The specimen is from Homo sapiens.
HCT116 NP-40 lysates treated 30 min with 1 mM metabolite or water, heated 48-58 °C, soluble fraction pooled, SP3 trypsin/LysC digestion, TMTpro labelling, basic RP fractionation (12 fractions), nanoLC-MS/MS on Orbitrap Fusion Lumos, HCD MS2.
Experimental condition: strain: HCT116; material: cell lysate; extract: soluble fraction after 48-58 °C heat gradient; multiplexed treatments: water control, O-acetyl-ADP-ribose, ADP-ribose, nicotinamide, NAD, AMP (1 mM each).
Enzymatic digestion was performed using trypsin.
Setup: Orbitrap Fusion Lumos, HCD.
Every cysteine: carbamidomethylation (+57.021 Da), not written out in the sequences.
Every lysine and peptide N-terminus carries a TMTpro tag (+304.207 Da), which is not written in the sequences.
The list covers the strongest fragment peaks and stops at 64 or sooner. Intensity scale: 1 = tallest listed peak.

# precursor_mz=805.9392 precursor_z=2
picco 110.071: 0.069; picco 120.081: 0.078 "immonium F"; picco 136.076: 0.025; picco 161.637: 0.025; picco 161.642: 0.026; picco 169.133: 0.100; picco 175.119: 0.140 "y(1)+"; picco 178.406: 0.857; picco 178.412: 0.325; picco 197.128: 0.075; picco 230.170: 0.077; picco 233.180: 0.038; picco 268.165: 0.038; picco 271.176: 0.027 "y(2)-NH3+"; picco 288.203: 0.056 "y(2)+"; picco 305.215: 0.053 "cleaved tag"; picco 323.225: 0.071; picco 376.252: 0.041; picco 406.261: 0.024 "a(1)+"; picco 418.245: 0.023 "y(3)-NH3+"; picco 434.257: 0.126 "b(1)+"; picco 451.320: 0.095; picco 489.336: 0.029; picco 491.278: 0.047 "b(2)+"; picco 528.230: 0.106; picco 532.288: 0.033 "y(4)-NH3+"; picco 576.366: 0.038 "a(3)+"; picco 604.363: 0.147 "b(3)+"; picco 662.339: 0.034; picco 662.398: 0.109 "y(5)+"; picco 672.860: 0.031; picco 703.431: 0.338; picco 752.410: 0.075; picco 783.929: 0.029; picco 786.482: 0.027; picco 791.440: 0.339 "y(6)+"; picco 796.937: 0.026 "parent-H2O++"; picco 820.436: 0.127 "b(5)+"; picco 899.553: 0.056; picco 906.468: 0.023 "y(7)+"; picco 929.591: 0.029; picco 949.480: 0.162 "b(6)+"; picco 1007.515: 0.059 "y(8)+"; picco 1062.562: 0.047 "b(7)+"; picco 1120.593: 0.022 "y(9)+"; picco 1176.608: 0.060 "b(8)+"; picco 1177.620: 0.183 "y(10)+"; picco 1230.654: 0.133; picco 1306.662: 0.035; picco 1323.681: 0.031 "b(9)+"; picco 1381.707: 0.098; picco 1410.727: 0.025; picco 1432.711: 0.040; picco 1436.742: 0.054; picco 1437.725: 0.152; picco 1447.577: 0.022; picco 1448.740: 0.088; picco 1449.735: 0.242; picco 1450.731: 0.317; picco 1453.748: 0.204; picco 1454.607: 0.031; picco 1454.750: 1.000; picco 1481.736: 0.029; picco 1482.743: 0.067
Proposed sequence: EGLTDEINFLR (prob. 99%)
Elemental formula: C65[13C]7H116N16[15N]2O23
Monoisotopic mass: 1609.8636 Da
Cleavages seen: 10 of 10
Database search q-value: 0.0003
From protein: Keratin, type II cytoskeletal 8 (KRT8, P05787)
Location: 215-225
Protein's organism: Homo sapiens
Specificity: one end was not made by the enzyme